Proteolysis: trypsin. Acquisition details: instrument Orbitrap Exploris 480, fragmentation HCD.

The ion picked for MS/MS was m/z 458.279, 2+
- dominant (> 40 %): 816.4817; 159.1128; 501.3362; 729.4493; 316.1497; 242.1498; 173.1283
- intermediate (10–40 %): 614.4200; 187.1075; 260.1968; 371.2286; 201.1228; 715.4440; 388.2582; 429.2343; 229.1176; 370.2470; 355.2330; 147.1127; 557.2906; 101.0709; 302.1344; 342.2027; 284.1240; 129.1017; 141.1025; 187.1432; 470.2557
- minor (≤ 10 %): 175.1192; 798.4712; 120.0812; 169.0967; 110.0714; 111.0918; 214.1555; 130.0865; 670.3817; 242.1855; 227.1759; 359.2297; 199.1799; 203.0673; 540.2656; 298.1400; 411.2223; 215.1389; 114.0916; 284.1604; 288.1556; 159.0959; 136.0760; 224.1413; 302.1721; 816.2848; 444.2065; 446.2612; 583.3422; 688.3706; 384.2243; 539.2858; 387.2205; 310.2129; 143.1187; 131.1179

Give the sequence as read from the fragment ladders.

The precursor sits at m/z 458.279 with charge 2+, so the neutral mass is 914.543 Da.

y series, read from the C-terminus, beginning at water plus a proton (19.018):
y1 147.1127: +128.0949 = K
y2 260.1968: +113.0841 = L/I
y3 388.2582: +128.0614 = Q
y4 501.3362: +113.0780 = L/I
y5 614.4200: +113.0838 = L/I
y6 729.4493: +115.0293 = D
y7 816.4817: +87.0324 = S
Beyond the last y ion, up to the whole peptide (MH+): 99.07 = V

b series, reading in from the N-terminus, initial value a proton (1.007):
b2 187.1075: +186.1002 = a gap that fits S + V (order open)
b3 302.1344: +115.0269 = D

Answer: the peptide is VSDILQLK, with calculated mass 914.544 Da. These steps cannot tell L from I.

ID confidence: firm
Fragment matches:
ion	m/z
Imm-Q	101.0709
y1-H2O	129.1017
y1-NH3	130.0865
y1	147.1127
a2	159.1128
b2-H2O	169.0967
b2	187.1075
IL-CO internal	199.1799
DI-CO internal	201.1228
SD internal	203.0673
LQ-CO internal	214.1555
IL internal	227.1759
DI internal	229.1176
LQ internal	242.1498
y2-H2O	242.1855
y2	260.1968
b3-H2O	284.1240
SDI-H2O internal	298.1400
b3	302.1344
SDI internal	316.1497
DIL internal	342.2027
ILQ internal	355.2330
y3-H2O	370.2470
y3-NH3	371.2286
y3	388.2582
SDIL internal	429.2343
y4	501.3362
y5	614.4200
y6	729.4493
y7-H2O	798.4712
y7	816.4817